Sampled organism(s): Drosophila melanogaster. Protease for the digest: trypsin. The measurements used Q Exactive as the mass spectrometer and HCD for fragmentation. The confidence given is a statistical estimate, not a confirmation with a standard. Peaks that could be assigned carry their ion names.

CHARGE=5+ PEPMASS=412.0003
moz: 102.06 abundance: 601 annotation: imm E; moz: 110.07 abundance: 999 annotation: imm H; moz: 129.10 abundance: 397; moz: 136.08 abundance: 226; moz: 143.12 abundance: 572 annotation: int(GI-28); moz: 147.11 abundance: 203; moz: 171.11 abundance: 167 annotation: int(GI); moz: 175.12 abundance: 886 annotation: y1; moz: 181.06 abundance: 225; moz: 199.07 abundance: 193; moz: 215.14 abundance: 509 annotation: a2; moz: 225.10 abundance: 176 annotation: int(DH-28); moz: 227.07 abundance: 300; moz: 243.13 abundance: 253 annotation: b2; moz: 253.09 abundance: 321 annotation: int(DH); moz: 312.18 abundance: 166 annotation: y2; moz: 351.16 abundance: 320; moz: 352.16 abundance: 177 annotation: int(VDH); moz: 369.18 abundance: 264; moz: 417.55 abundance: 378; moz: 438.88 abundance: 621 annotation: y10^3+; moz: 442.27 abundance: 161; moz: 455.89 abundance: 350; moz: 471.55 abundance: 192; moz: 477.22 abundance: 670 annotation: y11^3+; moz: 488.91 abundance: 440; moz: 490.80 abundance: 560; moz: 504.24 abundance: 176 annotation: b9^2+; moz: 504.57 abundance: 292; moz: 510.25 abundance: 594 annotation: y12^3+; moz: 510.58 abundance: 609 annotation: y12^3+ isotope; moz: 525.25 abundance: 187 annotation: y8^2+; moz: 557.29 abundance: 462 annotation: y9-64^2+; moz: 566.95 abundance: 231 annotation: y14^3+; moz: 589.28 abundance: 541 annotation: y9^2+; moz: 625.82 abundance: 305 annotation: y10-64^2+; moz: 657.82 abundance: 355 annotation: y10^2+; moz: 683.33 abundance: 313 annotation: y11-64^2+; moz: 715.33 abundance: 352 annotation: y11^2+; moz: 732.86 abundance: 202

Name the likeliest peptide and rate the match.
LEDGIVDHQERPM(ox)HAHR
How sure: 99%
Alternative assignments: -

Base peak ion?
m/z 110.07 represents imm H, namely the immonium ion of histidine.

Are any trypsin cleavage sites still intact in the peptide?
No missed sites.